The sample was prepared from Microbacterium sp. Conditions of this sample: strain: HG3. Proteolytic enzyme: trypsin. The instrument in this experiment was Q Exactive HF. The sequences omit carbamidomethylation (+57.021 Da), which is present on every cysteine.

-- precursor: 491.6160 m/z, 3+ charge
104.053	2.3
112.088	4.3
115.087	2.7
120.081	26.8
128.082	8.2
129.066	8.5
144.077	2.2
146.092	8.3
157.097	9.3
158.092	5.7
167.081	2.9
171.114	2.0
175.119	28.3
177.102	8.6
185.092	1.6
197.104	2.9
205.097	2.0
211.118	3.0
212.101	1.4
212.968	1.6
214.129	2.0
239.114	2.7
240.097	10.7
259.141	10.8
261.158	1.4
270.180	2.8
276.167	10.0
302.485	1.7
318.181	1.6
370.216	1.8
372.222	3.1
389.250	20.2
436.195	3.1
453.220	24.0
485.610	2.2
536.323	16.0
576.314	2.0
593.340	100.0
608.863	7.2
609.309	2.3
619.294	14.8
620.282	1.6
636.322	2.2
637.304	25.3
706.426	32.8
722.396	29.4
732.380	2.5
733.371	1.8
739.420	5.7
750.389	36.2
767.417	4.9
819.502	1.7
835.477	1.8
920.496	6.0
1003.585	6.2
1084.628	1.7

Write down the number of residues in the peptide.
The peptide has 13 residues.

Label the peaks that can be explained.
175.119 y1 +R; 276.167 y2 +T; 389.250 y3 +L; 536.323 y4 +F; 593.340 y5 +G; 706.426 y6 +I; 819.502 y7 +I; 1003.585 y9 +PS; 608.863 y11++ +GR; 767.417 b7; 158.092 y1-NH3; 259.141 y2-NH3; 372.222 y3-NH3; 576.314 y5-NH3; 239.114 b2-H2O; 240.097 b2-NH3; 453.220 b4-NH3; 636.322 b6-H2O; 637.304 b6-NH3; 750.389 b7-NH3; 920.496 b9-NH3; 739.420 a7; 485.610 precursor-H2O+++; 157.097 int. PS-CO; 167.081 int. PS-H2O; 171.114 int. IG; 177.102 int. GF-CO; 185.092 int. PS; 205.097 int. GF; 214.129 int. GR; 261.158 int. FL; 318.181 int. IGF; 112.088 Imm-R-NH3; 120.081 Imm-F

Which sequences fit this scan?
QQGRPSIIGFLTR - very strong, 99%